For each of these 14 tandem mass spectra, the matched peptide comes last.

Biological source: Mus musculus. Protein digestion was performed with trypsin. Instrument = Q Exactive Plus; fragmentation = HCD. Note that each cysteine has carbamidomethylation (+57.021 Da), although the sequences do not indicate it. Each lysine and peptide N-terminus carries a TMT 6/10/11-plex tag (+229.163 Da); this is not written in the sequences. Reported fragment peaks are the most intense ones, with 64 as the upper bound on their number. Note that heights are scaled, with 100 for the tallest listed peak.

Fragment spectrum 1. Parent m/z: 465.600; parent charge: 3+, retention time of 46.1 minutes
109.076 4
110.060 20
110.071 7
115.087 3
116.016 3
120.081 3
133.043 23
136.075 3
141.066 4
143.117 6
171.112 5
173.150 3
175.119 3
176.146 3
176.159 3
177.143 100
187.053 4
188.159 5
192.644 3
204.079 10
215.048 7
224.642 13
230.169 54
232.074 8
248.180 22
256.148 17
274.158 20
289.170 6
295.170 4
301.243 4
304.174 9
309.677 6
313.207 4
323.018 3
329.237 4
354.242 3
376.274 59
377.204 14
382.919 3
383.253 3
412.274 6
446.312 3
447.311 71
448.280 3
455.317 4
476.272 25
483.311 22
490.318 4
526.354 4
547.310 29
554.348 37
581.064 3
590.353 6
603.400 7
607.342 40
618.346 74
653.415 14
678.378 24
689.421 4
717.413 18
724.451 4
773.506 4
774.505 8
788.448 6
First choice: M[+15.9949]VAAVACAK - 99%
Molecular formula: C54[13C]8H109N13[15N]2O16S2; Theoretical neutral mass: 1393.7827 Da; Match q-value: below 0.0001; From protein: Methylcrotonoyl-CoA carboxylase beta chain, mitochondrial (Mccc2, Q3ULD5); Protein's organism: Mus musculus
Annotation:
133.043,immonium C(cam)
143.117,internal-VA-CO
171.112,internal-VA
204.079,internal-AC-CO
230.169,tag ion
232.074,internal-AC
304.174,y3²⁺
376.274,y1
377.204,b1
412.274,b2-CH4SO
447.311,y2
448.280,a2
476.272,b2
483.311,b3-CH4SO
547.310,b3
554.348,b4-CH4SO
590.353,a4
607.342,y3
618.346,b4
653.415,b5-CH4SO
678.378,y4
689.421,a5
717.413,b5
724.451,b6-CH4SO
788.448,b6

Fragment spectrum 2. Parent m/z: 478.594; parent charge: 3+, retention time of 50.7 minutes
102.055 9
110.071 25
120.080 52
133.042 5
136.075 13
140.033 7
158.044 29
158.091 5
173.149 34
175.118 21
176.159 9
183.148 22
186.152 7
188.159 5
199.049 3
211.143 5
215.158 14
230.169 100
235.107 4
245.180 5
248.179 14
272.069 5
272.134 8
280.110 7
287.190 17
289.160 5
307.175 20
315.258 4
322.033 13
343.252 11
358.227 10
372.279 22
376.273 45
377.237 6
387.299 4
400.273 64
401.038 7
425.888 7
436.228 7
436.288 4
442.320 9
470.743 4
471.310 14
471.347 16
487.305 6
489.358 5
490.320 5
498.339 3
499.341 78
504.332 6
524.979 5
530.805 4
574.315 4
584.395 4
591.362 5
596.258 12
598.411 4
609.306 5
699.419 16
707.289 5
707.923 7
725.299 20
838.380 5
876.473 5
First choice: GLVPIECFNR - 99%
Molecular formula: C61[13C]4H105N16[15N]O17S; Theoretical neutral mass: 1432.7700 Da; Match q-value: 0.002; From protein: Structural maintenance of chromosomes flexible hinge domain-containing protein 1 (Smchd1, Q6P5D8); Protein's organism: Mus musculus
Annotation:
102.055,immonium E
120.080,immonium F
133.042,immonium C(cam)
158.091,y1-NH3
175.118,y1
230.169,tag ion
272.134,y2-NH3
287.190,b1
289.160,y2
372.279,a2
400.273,b2
436.228,y3
471.347,a3
499.341,b3
596.258,y4
707.289,y5-H2O
725.299,y5
838.380,y6

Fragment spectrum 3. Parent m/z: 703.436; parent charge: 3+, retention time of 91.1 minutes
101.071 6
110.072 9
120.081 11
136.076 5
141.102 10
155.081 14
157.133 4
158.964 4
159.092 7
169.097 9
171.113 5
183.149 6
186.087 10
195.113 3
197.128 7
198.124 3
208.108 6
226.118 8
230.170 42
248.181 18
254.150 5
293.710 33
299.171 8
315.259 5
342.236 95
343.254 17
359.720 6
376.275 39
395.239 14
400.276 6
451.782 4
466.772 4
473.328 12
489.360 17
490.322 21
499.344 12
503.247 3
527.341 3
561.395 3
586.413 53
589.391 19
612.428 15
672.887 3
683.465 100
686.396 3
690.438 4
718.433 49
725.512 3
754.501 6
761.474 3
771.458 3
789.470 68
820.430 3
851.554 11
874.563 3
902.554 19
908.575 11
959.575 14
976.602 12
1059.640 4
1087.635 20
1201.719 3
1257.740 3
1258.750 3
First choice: LFVEALGQIGPAPPLK - 90%
Molecular formula: C95[13C]8H168N20[15N]2O24; Theoretical neutral mass: 2107.2811 Da; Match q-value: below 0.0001; From protein: Multifunctional protein CAD (Cad, B2RQC6); Protein's organism: Mus musculus
Annotation:
101.071,immonium Q
120.081,immonium F
141.102,internal-PA-CO
155.081,internal-GP
169.097,internal-PA
171.113,internal-LG
186.087,internal-GQ
195.113,internal-PP
226.118,internal-GPA
230.170,tag ion
293.710,y3²⁺
299.171,internal-LGQ
315.259,a1
342.236,y4²⁺
343.254,b1
376.275,y1
489.360,y2
490.322,b2
561.395,a3
586.413,y3
589.391,b3
683.465,y4
690.438,a4
718.433,b4
754.501,y5
761.474,a5
771.458,b5-H2O
789.470,b5
851.554,y6
874.563,a6
902.554,b6
908.575,y7
959.575,b7
1059.640,a8
1087.635,b8
1257.740,b10
1258.750,b10 M+1

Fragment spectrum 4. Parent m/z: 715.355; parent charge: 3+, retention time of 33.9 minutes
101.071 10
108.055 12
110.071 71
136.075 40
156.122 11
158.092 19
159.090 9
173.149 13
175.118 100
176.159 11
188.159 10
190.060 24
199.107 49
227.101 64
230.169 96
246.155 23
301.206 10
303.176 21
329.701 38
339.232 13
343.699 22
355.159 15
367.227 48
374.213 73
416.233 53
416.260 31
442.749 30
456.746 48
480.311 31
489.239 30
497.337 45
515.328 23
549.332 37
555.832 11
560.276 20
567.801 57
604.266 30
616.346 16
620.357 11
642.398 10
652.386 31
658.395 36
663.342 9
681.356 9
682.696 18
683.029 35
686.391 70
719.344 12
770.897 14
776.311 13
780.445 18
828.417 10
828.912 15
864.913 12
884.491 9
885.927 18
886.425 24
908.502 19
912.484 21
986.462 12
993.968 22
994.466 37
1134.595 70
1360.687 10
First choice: ADLSHKEEGDDDQAR - 99%
Molecular formula: C82[13C]8H144N24[15N]2O34; Theoretical neutral mass: 2143.0547 Da; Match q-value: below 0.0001; From protein: WD repeat and HMG-box DNA-binding protein 1 (Wdhd1, P59328); Protein's organism: Mus musculus
Annotation:
101.071,immonium Q
110.071,immonium H
158.092,y1-NH3
175.118,y1
230.169,tag ion
246.155,y2
301.206,b1
374.213,y3
416.233,b2
489.239,y4
555.832,b6²⁺
604.266,y5
616.346,b4
620.357,b7²⁺
770.897,b10²⁺
776.311,y7
828.417,b11²⁺
828.912,b11²⁺ M+1
864.913,y13²⁺
885.927,b12²⁺
886.425,b12²⁺ M+1

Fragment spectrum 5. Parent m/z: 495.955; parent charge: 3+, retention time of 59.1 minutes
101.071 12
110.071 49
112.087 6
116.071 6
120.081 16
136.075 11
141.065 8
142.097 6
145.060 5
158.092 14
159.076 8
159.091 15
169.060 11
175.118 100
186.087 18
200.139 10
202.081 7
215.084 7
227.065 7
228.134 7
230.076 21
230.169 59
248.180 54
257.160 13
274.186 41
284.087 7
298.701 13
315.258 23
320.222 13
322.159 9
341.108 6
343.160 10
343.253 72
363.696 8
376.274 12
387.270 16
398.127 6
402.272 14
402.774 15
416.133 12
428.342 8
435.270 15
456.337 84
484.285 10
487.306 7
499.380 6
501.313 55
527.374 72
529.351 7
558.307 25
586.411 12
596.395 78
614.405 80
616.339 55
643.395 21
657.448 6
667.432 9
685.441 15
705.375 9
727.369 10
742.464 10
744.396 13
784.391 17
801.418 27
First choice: LLASAGQDNIVR - 99%
Molecular formula: C61[13C]4H113N18[15N]O20; Theoretical neutral mass: 1484.8514 Da; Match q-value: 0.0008; From protein: WD repeat-containing protein 44 (Wdr44, Q6NVE8); Protein's organism: Mus musculus
Annotation:
101.071,immonium Q
112.087,immonium R-NH3
141.065,internal-AS-H2O
158.092,y1-NH3
159.076,internal-AS
175.118,y1
186.087,internal-GQ
200.139,internal-NI-CO
202.081,internal-DN-CO
228.134,internal-NI
230.076,internal-DN
230.169,tag ion
257.160,y2-NH3
274.186,y2
315.258,a1
343.160,internal-DNI
343.253,b1
363.696,y6-H2O²⁺
387.270,y3
428.342,a2
456.337,b2
484.285,y4-NH3
499.380,a3
501.313,y4
527.374,b3
586.411,a4
596.395,b4-H2O
614.405,b4
616.339,y5
657.448,a5
667.432,b5-H2O
685.441,b5
727.369,y6-NH3
742.464,b6
744.396,y6
784.391,y7-NH3
801.418,y7

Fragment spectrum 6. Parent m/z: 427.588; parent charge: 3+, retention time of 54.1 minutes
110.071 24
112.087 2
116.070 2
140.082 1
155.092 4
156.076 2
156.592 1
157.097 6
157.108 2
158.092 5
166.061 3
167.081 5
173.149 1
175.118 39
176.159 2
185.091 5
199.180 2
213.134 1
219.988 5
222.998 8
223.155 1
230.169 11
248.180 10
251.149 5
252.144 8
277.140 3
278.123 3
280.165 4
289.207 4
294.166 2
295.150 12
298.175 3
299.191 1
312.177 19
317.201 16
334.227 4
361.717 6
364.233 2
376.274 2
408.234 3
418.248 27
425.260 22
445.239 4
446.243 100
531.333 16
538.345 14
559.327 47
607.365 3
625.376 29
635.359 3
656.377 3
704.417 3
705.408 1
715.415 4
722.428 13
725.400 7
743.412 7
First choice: SELPSLIHR - 99%
Molecular formula: C54[13C]4H98N15[15N]O16; Theoretical neutral mass: 1279.7451 Da; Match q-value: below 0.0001; From protein: DNA repair endonuclease XPF (Ercc4, Q9QZD4); Protein's organism: Mus musculus
Annotation:
110.071,immonium H
112.087,immonium R-NH3
156.592,y2²⁺
157.097,internal-PS-CO
157.108,y1-H2O
158.092,y1-NH3
167.081,internal-PS-H2O
175.118,y1
185.091,internal-PS
213.134,y3²⁺
223.155,internal-IH-CO
230.169,tag ion
251.149,internal-IH
280.165,internal-LPS-H2O
289.207,a1
294.166,y2-H2O
295.150,y2-NH3
298.175,internal-LPS
312.177,y2
317.201,b1
361.717,y6²⁺
364.233,internal-LIH
408.234,y3-NH3
418.248,a2
425.260,y3
446.243,b2
531.333,a3
538.345,y4
559.327,b3
607.365,y5-H2O
625.376,y5
656.377,b4
704.417,y6-H2O
705.408,y6-NH3
715.415,a5
722.428,y6
725.400,b5-H2O
743.412,b5

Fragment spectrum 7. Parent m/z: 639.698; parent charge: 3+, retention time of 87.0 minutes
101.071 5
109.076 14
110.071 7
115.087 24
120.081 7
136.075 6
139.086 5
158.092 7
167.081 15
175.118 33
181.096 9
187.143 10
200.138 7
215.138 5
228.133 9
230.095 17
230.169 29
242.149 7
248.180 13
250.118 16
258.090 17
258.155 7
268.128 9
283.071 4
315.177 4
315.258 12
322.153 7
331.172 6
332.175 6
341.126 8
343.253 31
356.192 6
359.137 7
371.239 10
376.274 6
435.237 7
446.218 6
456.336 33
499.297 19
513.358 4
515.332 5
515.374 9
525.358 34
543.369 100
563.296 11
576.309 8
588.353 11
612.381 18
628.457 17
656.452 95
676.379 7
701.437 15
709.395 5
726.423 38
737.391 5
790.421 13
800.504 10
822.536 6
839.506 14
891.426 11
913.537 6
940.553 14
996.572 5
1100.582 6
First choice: LLSLPCTLNLQLM[+15.9949]R - 99%
Molecular formula: C81[13C]4H150N21[15N]O23S2; Theoretical neutral mass: 1916.0790 Da; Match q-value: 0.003; From protein: Ubiquitin carboxyl-terminal hydrolase 48 (Usp48, Q3V0C5); Protein's organism: Mus musculus
Annotation:
101.071,immonium Q
158.092,y1-NH3
175.118,y1
187.143,internal-TL-CO
200.138,internal-LN-CO
215.138,internal-TL
228.133,internal-LN
230.095,internal-PC-CO
230.169,tag ion
242.149,internal-LQ
258.090,internal-PC
258.155,y2-CH4SO
315.258,a1
322.153,y2
341.126,internal-PCT-H2O
343.253,b1
356.192,internal-NLQ
359.137,internal-PCT
371.239,y3-CH4SO
435.237,y3
456.336,b2
499.297,y4-CH4SO
515.374,a3
525.358,b3-H2O
543.369,b3
563.296,y4
612.381,y5-CH4SO
628.457,a4
656.452,b4
676.379,y5
726.423,y6-CH4SO
790.421,y6
839.506,y7-CH4SO
913.537,b6
940.553,y8-CH4SO
996.572,b7-H2O
1100.582,y9-CH4SO

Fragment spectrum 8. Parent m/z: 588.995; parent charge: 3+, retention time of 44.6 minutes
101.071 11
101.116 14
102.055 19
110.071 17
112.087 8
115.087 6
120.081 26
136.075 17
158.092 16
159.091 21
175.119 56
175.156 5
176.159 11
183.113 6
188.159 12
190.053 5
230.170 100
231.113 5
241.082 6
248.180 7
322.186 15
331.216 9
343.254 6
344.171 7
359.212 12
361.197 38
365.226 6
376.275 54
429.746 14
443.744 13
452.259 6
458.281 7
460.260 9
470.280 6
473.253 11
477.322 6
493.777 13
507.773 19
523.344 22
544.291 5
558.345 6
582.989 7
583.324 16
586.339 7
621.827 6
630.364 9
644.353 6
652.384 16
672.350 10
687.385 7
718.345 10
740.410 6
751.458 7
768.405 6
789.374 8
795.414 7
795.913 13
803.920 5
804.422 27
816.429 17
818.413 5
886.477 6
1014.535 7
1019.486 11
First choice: EGQQILQQPLPER - 90%
Molecular formula: C74[13C]4H130N21[15N]O24; Theoretical neutral mass: 1763.9733 Da; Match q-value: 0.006; From protein: Nuclear mitotic apparatus protein 1 (Numa1, E9Q7G0); Protein's organism: Mus musculus
Annotation:
101.071,immonium Q
102.055,immonium E
112.087,immonium R-NH3
158.092,y1-NH3
175.119,y1
230.170,tag ion
331.216,a1
359.212,b1
361.197,y6-H2O²⁺
544.291,b3
582.989,p-H2O³⁺
583.324,p-NH3³⁺
644.353,a4
672.350,b4
768.405,b5-NH3

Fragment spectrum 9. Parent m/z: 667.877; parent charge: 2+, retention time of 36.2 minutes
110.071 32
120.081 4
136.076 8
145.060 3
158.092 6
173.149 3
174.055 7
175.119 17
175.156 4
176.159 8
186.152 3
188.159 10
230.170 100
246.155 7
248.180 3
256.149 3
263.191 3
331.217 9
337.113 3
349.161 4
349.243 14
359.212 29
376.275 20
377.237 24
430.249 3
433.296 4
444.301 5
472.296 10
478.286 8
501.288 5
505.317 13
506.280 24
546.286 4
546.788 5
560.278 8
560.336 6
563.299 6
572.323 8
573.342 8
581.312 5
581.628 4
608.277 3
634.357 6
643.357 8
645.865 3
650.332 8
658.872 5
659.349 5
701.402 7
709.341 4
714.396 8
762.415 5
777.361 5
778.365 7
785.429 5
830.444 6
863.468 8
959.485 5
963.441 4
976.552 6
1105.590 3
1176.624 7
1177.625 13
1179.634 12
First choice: ELTQEEK - 99%
Molecular formula: C52[13C]8H101N11[15N]2O20; Theoretical neutral mass: 1333.7495 Da; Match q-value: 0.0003
Annotation:
230.170,tag ion
331.217,a1
359.212,b1
376.275,y1
444.301,a2
472.296,b2
505.317,y2
573.342,b3
634.357,y3
658.872,p-H2O²⁺
701.402,b4
762.415,y4
830.444,b5
863.468,y5
959.485,b6
976.552,y6

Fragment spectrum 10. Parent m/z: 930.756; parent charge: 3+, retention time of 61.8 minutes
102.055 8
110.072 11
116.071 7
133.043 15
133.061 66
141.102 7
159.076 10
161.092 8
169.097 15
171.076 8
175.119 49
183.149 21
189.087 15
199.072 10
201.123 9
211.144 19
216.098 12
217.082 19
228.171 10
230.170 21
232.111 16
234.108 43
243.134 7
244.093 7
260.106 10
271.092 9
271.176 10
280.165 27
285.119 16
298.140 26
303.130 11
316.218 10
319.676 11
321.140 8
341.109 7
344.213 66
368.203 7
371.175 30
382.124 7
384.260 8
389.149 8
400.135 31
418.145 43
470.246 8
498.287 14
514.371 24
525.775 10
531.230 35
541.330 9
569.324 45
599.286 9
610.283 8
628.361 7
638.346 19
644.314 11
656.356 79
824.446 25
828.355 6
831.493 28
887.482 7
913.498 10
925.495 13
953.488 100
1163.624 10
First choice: NPGASPAEPLCVENDSSSLEDASTN - 90%
Molecular formula: C110[13C]4H181N30[15N]O48S; Theoretical neutral mass: 2789.2501 Da; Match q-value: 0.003; From protein: Kinesin light chain (Klc1, Q8CD76); Protein's organism: Mus musculus
Annotation:
102.055,immonium E
133.043,immonium C(cam)
133.061,y1
141.102,internal-PA-CO
159.076,internal-AS
161.092,internal-ST-CO
169.097,internal-PA
171.076,internal-ST-H2O
183.149,internal-PL-CO
189.087,internal-ST
201.123,internal-SL
211.144,internal-PL
216.098,y2-H2O
217.082,y2-NH3
230.170,tag ion
232.111,internal-CV-CO
234.108,y2
243.134,internal-LE
244.093,internal-EN
260.106,internal-CV
298.140,internal-PAE
303.130,y3-H2O
316.218,a1
321.140,y3
344.213,b1
371.175,internal-PLC
389.149,internal-CVE
470.246,internal-PLCV
498.287,b3
541.330,a4
569.324,b4
599.286,internal-PLCVE
628.361,a5
638.346,b5-H2O
656.356,b5
824.446,b7
925.495,a8
953.488,b8
1163.624,b10

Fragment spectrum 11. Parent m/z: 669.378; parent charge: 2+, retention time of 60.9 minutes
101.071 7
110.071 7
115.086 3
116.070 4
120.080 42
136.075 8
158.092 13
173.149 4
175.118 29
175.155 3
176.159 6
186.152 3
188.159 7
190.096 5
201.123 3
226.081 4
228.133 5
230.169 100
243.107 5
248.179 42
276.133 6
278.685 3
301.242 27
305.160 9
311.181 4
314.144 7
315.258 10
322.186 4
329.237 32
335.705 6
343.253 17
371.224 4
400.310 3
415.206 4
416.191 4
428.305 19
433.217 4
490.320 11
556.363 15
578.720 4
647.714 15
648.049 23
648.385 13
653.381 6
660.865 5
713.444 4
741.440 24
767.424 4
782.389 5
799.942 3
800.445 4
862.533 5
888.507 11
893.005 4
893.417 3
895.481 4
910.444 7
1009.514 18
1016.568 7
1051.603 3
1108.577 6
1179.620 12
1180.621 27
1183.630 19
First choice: VVQNAFQFR - 99%
Molecular formula: C59[13C]4H97N16[15N]O15; Theoretical neutral mass: 1336.7455 Da; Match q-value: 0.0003; From protein: Dimethyladenosine transferase 1, mitochondrial (Tfb1m, Q8JZM0); Protein's organism: Mus musculus
Annotation:
101.071,immonium Q
120.080,immonium F
158.092,y1-NH3
175.118,y1
230.169,tag ion
301.242,a1
305.160,y2-NH3
314.144,internal-QNA
322.186,y2
329.237,b1
400.310,a2
428.305,b2
433.217,y3-NH3
556.363,b3
653.381,b4-NH3
660.865,p-NH3²⁺
713.444,a5
741.440,b5
782.389,y6
888.507,b6
893.417,y7-NH3
910.444,y7
1009.514,y8
1016.568,b7

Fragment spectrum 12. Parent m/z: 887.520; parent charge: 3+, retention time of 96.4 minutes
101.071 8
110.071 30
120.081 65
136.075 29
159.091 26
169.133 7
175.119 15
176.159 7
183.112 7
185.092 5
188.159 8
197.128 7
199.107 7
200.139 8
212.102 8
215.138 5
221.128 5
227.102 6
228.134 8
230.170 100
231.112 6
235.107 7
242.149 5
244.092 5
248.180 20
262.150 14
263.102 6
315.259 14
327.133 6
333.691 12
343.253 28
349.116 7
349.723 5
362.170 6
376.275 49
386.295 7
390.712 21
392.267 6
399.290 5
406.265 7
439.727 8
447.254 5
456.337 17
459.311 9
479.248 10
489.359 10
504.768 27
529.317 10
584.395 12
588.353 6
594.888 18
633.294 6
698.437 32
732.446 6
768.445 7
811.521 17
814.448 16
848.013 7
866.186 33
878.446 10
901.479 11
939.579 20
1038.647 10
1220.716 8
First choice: LLGM[+15.9949]GDIEGLIDKVNELK - 90%
Molecular formula: C110[13C]12H209N24[15N]3O35S; Theoretical neutral mass: 2659.5439 Da; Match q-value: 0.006
Annotation:
230.170,tag ion
315.259,a1
343.253,b1
376.275,y1
456.337,b2
489.359,y2
594.888,y6²⁺
732.446,y4
768.445,b6-CH4SO
866.186,p-CH4SO³⁺

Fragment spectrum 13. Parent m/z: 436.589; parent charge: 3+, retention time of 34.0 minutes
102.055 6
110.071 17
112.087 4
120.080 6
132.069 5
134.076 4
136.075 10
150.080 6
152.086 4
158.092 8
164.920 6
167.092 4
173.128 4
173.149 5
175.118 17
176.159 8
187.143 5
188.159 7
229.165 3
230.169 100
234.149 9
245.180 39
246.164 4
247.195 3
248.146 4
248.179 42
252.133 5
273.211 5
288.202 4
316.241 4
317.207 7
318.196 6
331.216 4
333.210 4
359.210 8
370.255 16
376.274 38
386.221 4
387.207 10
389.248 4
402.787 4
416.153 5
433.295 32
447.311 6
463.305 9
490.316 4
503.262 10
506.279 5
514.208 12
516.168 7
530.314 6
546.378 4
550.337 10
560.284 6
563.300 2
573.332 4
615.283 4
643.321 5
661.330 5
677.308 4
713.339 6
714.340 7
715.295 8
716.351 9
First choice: GTDGTTLGK - 99%
Molecular formula: C50[13C]8H100N12[15N]2O19; Theoretical neutral mass: 1306.7498 Da; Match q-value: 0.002; From protein: ATPase family gene 2 protein homolog A (Afg2a, Q3UMC0); Protein's organism: Mus musculus
Annotation:
230.169,tag ion
376.274,y1
433.295,y2
503.262,b3
546.378,y3
560.284,b4
643.321,b5-H2O
661.330,b5

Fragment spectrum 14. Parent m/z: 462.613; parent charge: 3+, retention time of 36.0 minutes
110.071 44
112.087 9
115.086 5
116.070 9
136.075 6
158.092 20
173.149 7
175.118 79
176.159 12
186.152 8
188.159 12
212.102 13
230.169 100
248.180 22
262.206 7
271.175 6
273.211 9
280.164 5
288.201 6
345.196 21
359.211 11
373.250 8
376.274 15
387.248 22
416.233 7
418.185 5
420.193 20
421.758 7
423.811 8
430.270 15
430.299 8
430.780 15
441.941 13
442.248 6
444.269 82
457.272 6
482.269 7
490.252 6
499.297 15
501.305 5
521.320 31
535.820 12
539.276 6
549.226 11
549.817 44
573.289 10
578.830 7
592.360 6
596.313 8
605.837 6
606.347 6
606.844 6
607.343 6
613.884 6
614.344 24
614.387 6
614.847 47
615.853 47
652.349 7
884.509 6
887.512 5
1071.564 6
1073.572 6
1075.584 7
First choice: DAKNPNLR - 99%
Molecular formula: C54[13C]8H106N16[15N]2O17; Theoretical neutral mass: 1384.8192 Da; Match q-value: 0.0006; From protein: Transcription elongation factor A protein 1 (Tcea1, P10711); Protein's organism: Mus musculus
Annotation:
112.087,immonium R-NH3
158.092,y1-NH3
175.118,y1
230.169,tag ion
271.175,y2-NH3
288.201,y2
345.196,b1
387.248,b3²⁺
416.233,b2
444.269,b4²⁺
482.269,y4-NH3
499.297,y4
521.320,y7²⁺
549.817,b6²⁺
596.313,y5-NH3